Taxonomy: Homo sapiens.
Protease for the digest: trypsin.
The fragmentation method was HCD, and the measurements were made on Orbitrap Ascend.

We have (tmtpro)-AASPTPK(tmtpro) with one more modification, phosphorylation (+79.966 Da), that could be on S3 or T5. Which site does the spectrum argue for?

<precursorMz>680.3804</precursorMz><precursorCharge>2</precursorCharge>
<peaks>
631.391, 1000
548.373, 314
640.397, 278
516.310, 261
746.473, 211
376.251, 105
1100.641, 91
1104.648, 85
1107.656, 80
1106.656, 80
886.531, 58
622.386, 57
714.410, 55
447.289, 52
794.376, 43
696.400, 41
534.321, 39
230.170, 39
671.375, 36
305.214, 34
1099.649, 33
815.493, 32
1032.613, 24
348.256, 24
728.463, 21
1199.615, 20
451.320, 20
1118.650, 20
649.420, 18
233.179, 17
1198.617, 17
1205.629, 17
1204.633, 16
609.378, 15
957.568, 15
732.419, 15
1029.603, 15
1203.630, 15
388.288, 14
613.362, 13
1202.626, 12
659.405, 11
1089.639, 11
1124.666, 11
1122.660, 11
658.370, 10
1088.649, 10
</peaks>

The site that agrees with y3 at 649.420 and y4 at 746.473 is S3 and not T5. With the modification at S3, the peptide reads (tmtpro)-AAS(ph)PTPK(tmtpro).

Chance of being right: 0.99
Explained peaks:
mz,ion
631.391,precursor-H3PO4^2
548.373,y2
516.310,b3-H3PO4
746.473,y4
376.251,b1
886.531,y6-H3PO4
714.410,b5-H3PO4
447.289,b2
794.376,b5-H2O
671.375,precursor-H2O^2
305.214,tag ion
815.493,y5-H3PO4
348.256,a1
728.463,y4-H2O
451.320,y1
649.420,y3
613.362,b4-H3PO4